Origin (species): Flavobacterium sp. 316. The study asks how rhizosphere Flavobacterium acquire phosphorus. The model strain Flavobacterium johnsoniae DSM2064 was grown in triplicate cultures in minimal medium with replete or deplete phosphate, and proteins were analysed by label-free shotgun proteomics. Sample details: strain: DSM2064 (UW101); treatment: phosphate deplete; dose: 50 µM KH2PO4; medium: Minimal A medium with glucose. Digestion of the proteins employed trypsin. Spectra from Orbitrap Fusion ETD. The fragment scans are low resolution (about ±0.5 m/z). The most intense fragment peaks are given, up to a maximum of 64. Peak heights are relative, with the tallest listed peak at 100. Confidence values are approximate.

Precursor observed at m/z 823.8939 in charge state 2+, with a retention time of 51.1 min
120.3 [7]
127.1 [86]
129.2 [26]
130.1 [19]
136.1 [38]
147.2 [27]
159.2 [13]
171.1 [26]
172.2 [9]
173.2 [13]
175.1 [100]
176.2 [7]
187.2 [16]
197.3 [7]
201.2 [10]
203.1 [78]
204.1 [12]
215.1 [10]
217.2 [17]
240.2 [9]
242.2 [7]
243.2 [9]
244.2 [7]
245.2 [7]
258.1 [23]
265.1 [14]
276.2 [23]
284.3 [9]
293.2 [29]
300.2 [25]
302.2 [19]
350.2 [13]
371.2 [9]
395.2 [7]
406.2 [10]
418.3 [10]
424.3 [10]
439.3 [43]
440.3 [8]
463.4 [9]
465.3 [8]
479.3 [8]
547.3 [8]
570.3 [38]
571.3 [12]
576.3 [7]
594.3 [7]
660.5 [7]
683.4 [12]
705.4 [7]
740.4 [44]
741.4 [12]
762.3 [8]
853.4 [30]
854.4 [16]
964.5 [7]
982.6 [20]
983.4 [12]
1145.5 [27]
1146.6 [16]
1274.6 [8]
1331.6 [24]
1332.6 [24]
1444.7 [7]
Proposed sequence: AMLGEYELGLMYEK
Confidence: secure, 99%
Formula: C74H115N15O23S2; Precursor mass error: +0.0 ppm; Cleavages seen: 12 of 13; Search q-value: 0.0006; Order taken from the database: A1-M2
Explained peaks:
y1 147.2
y2 276.2
y3 439.3
y4 570.3
y5 683.4
y6 740.4
y7 853.4
y8 982.6
y9 1145.5
y10 1274.6
y11 1331.6
y12 1444.7
b2 203.1
y1-H2O 129.2
y2-H2O 258.1
y7-H2O++ 418.3
a2 175.1
imm(Y) 136.1
y3 iso1 440.3
y4 iso1 571.3
y6 iso1 741.4
y7 iso1 854.4
y8 iso1 983.4
y9 iso1 1146.6
y11 iso1 1332.6